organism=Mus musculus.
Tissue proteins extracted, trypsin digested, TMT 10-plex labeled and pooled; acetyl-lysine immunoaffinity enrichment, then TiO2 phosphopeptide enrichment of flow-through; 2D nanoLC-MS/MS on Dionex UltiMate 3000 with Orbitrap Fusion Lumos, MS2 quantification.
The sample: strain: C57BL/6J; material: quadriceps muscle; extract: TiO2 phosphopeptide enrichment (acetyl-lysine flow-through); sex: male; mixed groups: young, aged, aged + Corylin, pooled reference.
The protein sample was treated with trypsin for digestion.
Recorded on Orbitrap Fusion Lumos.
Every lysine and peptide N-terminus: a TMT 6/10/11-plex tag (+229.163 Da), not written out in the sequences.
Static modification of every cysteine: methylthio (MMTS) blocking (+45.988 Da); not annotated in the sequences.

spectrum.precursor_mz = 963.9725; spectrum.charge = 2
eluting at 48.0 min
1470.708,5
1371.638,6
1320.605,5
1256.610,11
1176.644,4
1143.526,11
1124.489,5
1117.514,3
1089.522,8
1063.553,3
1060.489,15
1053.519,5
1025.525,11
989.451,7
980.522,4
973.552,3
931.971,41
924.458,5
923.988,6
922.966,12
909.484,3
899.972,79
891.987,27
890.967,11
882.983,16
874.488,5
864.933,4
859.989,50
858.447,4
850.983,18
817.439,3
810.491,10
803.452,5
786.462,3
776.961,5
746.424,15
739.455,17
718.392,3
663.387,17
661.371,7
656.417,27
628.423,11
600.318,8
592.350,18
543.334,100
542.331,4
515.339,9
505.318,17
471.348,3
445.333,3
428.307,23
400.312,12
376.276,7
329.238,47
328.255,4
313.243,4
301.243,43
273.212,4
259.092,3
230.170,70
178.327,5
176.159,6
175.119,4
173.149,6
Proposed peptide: VVDLM(ox)AY(ph)M(ox)ASKE (almost certain, 99%)
PTMs: oxidation on M5, phosphorylation on Y7 and oxidation on M8
Monoisotopic mass: 1925.9285 Da
Mass error: +1.0 ppm
Explained intensity: 59%
Cleavages seen: 10 of 11
Marked peaks: 505.318 y2; 592.350 y3; 663.387 y4; 1124.489 y7; 329.238 b1; 428.307 b2; 543.334 b3; 656.417 b4; 803.452 b5; 874.488 b6; 1117.514 b7; 746.424 y5-64; 989.451 y6-64; 1060.489 y7-64; 1320.605 y9-64; 739.455 b5-64; 810.491 b6-64; 1053.519 b7-64; 301.243 a1; 400.312 a2; 515.339 a3; 628.423 a4; 1089.522 a7; 931.971 precursor-64^2+; 230.170 tag ion